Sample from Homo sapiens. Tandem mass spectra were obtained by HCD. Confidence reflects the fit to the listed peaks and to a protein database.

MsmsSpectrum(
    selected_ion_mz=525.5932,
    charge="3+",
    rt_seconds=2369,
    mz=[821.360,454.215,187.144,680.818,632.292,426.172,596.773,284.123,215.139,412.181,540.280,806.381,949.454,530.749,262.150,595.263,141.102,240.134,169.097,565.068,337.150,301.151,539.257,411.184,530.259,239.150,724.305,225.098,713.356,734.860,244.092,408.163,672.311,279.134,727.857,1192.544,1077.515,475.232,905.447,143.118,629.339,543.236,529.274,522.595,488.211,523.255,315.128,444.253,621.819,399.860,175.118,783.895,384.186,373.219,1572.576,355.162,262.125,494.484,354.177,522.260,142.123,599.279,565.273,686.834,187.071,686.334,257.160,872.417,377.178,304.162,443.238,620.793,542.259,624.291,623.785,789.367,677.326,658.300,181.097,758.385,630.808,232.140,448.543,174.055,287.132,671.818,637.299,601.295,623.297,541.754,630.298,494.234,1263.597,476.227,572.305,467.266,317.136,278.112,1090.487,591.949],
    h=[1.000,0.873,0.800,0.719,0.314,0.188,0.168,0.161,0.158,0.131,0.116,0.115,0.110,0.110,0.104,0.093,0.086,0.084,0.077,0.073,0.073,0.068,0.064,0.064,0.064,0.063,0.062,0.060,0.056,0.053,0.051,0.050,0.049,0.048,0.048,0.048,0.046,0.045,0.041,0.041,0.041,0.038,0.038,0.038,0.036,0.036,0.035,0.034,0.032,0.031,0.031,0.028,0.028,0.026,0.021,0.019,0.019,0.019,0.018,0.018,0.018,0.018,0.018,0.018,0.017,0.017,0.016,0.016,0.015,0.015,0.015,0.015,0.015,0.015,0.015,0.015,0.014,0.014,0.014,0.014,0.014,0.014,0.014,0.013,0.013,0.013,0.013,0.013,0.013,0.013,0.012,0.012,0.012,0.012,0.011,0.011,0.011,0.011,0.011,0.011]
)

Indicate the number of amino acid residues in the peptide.
The peptide is 13 residues long.

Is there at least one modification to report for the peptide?
Yes, it carries carbamidomethylation on C10.

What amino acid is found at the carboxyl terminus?
Y, tyrosine.

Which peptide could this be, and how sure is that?
1. TLPADQKPEC[+57.0215]RPY, probability 0.99

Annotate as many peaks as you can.
- internal-PA-CO, 141.102
- internal-PA, 169.097
- internal-AD, 187.071
- a2, 187.144
- b2, 215.139
- internal-DQ, 244.092
- internal-QK, 257.160
- y2, 279.134
- internal-PAD, 284.123
- internal-ADQ, 315.128
- y6++, 411.184
- internal-PADQ, 412.181
- y11+++, 454.215
- y7++, 475.232
- y8-H2O++, 530.259
- y8-NH3++, 530.749
- y8++, 539.257
- internal-PADQK, 540.280
- internal-PEC[+57.0215]R, 543.236
- y4, 595.263
- y9++, 596.773
- y10-NH3++, 623.785
- y10-NH3++ 13C, 624.291
- y10++, 632.292
- y11-H2O++, 671.818
- y11-NH3++, 672.311
- y11++, 680.818
- y5, 724.305
- y6, 821.360
- y7, 949.454
- y8, 1077.515
- y9, 1192.544